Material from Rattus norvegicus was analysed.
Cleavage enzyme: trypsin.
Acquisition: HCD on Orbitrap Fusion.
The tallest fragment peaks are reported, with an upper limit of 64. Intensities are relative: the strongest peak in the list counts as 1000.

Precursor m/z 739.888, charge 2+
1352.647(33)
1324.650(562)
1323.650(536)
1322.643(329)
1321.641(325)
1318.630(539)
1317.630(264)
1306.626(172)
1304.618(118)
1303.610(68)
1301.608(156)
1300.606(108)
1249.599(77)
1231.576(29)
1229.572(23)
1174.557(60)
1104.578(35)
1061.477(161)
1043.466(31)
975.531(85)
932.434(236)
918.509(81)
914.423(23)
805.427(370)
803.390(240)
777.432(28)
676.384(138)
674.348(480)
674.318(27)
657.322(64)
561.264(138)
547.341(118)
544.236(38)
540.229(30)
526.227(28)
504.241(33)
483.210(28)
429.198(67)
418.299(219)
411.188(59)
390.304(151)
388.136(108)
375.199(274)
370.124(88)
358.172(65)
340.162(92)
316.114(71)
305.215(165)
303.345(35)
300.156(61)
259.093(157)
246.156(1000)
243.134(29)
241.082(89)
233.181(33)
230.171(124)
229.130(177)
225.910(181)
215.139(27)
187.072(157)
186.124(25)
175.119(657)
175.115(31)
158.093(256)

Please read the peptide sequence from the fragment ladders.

The precursor, m/z 739.888 with charge state 2+, has neutral mass 1477.761 Da.

The y ladder begins at 19.018 (water plus a proton) and is read from the C-terminus:
y1 175.119: +156.101 = R
y2 246.156: +71.037 = A
y3 375.199: +129.043 = E
y4 504.241: +129.042 = E
y5 561.264: +57.023 = G
y6 674.348: +113.084 = L/I
y7 803.390: +129.042 = E
y8 932.434: +129.044 = E
y9 1061.477: +129.043 = E
From the final y ion to the whole peptide (MH+): 417.29 = L/I with the terminal +304.21

b series, read from the N-terminus, beginning at a proton (1.007):
b1 418.299: +417.292 = L/I with the terminal +304.21
b2 547.341: +129.042 = E
b3 676.384: +129.043 = E
b4 805.427: +129.043 = E
b5 918.509: +113.082 = L/I
b6 975.531: +57.022 = G
b7 1104.578: +129.047 = E
From the end of the b ladder to the whole peptide (MH+, less water): 356.18 = unidentified residues

Matched to [+304.2071]-IEEELGEEAR, 1477.758 Da calc. These steps cannot tell L from I.

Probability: 0.99
Fragment ions:
158.093	y1-NH3
175.119	y1
187.072	internal-GE
215.139	internal-EL-CO
229.130	y2-NH3
241.082	internal-EE-H2O
243.134	internal-EL
246.156	y2
259.093	internal-EE
300.156	internal-ELG
305.215	intact tag
316.114	internal-GEE
358.172	y3-NH3
370.124	internal-EEE-H2O
375.199	y3
388.136	internal-EEE
390.304	a1
418.299	b1
429.198	internal-EELG
504.241	y4
544.236	y5-NH3
547.341	b2
561.264	y5
657.322	y6-NH3
674.348	y6
676.384	b3
777.432	a4
803.390	y7
805.427	b4
914.423	y8-H2O
918.509	b5
932.434	y8
975.531	b6
1043.466	y9-H2O
1061.477	y9
1104.578	b7